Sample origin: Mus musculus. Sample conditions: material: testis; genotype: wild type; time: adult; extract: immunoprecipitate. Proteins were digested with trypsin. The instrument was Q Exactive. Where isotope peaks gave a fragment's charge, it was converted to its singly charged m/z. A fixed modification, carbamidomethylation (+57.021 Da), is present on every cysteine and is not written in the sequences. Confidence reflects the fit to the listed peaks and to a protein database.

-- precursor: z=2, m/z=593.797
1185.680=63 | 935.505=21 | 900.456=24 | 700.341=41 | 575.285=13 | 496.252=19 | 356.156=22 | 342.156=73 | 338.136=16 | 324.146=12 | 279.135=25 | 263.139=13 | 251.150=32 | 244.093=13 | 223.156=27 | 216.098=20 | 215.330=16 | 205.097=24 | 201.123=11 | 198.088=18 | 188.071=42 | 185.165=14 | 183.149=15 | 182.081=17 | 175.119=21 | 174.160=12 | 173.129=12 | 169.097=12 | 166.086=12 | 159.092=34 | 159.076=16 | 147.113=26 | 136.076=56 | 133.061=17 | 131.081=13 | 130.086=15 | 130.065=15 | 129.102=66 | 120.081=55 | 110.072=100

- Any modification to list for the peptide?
  None.

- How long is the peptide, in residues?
  Length: 11 residues.

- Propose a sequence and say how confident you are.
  {"ASQSIGTSIHW": 0.99}

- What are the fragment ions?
  205.10 y1 +W, 342.16 y2 +H, 700.34 y6, 900.46 y8 +SI, 159.08 b2 +AS, 324.15 y2-H2O, 356.16 b4-H2O, 131.08 a2, 110.07 H immonium, 159.09 W immonium

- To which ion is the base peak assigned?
  The signal at m/z 110.072 is annotated H immonium: the immonium ion of histidine.